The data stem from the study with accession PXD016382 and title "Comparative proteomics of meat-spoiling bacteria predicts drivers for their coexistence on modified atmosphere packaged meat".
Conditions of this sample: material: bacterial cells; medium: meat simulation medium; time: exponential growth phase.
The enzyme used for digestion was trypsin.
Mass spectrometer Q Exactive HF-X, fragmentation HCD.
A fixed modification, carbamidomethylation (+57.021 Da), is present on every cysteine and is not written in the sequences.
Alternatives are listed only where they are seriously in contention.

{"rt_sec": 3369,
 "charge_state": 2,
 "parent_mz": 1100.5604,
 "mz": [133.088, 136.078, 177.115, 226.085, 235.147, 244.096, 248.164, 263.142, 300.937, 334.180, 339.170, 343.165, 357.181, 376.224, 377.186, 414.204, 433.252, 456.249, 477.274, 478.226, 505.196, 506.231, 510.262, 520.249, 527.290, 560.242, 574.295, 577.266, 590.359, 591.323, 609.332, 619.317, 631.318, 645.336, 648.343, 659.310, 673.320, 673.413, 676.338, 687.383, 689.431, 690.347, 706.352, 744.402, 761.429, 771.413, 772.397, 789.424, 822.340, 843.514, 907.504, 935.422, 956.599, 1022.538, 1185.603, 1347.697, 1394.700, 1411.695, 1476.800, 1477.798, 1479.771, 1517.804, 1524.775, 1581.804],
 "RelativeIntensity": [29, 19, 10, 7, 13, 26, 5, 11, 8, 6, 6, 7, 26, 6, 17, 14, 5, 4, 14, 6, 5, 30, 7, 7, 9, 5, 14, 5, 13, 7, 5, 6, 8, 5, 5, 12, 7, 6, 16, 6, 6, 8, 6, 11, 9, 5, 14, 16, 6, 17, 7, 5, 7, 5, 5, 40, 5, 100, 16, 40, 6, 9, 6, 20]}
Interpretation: YVNELGLPEYDAM(ox)VLTQTK, 99%
Molecular formula: C98H154N22O33S
Mass error: +13.3 ppm
Cleavages seen: 14 of 18
Species: Carnobacterium maltaromaticum
Observed mass: 2199.106 Da
Order not shown by the fragments: Y1-V2, P8-E9, A12-M13, T18-K19
What each peak is:
  136.078 immonium Y
  226.085 NE-H2O internal
  235.147 a2
  244.096 NE internal
  248.164 y2
  263.142 b2
  339.170 NEL-H2O internal
  343.165 VNE internal
  357.181 NEL internal
  376.224 y3
  377.186 b3
  414.204 NELG internal
  456.249 VNEL internal
  477.274 y4
  505.196 PEYD internal
  506.231 b4
  590.359 y5
  591.323 a5
  619.317 b5
  648.343 a6
  659.310 b6-NH3
  676.338 b6
  689.431 y6
  706.352 y12 2+
  761.429 a7
  771.413 b7-H2O
  772.397 b7-NH3
  789.424 b7
  907.504 y8
  1022.538 y9
  1185.603 y10
  1347.697 y12-CH4SO
  1411.695 y12
  1517.804 y14-CH4SO
  1524.775 y13
  1581.804 y14